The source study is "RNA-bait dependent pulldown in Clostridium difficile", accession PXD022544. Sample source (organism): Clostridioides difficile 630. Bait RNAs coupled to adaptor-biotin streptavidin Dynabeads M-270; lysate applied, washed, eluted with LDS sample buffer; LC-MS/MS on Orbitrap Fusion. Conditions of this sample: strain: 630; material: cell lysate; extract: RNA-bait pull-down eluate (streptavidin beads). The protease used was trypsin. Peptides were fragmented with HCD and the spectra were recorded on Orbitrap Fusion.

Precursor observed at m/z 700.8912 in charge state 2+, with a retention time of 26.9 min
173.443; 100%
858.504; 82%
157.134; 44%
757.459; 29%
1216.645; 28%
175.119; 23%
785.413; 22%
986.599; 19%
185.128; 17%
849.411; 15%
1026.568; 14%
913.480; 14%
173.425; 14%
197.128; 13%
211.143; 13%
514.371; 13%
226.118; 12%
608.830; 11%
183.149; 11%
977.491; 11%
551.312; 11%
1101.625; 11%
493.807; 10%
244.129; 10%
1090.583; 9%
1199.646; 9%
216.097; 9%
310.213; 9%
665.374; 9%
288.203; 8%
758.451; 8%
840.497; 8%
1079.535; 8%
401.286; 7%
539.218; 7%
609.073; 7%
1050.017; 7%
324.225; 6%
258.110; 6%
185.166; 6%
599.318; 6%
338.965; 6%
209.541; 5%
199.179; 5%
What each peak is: y1 (175.119), y2 (288.203), y3 (401.286), y4 (514.371), y6 (757.459), y7 (858.504), y8 (986.599), y8^2 (493.807), y9 (1101.625), y9^2 (551.312), y10 (1216.645), y10^2 (608.830), y11^2 (665.374), b2 (185.128), y7-H2O (840.497), a2 (157.134), internal-TN (216.097), internal-DK (244.129)
First choice: ALDDKTNELLLR [99%]
Mods: none
Molecular formula: C60H105N17O21
Calculated mass: 1399.7671 Da
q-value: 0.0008
Taxon: Clostridioides difficile
Precursor neutral mass: 1399.768 Da